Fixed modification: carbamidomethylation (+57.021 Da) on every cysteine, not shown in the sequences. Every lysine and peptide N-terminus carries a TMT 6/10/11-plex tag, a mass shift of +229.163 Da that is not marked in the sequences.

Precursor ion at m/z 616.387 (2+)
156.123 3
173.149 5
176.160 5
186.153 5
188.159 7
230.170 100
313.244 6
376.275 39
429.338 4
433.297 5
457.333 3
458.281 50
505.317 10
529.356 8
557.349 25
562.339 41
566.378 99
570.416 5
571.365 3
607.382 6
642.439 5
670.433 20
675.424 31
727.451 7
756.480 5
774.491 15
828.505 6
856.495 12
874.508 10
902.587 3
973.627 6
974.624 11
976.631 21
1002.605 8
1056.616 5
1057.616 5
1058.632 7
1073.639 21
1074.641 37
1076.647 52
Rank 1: N[Deamidated]LVLGEK
Conf.: very likely, 95%
Theoretical neutral mass: 1230.7589 Da | Bonds covered: 5 of 6 | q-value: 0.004 | Protein: Ribosome assembly protein METTL17, mitochondrial (Mettl17, Q3U2U7) | Taxon: Mus musculus | Precursor neutral mass: 1230.759 Da
What each peak is: 230.170 [tag ion] | 376.275 [y1] | 458.281 [b2] | 505.317 [y2] | 529.356 [a3] | 557.349 [b3] | 562.339 [y3] | 607.382 [parent-18^2+] | 642.439 [a4] | 670.433 [b4] | 675.424 [y4] | 727.451 [b5] | 756.480 [y5-18] | 774.491 [y5] | 828.505 [a6] | 856.495 [b6]

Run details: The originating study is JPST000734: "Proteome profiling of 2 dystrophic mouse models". The analysed material came from Mus musculus. Protease used: trypsin. Spectra were acquired by HCD fragmentation; the instrument was Q Exactive.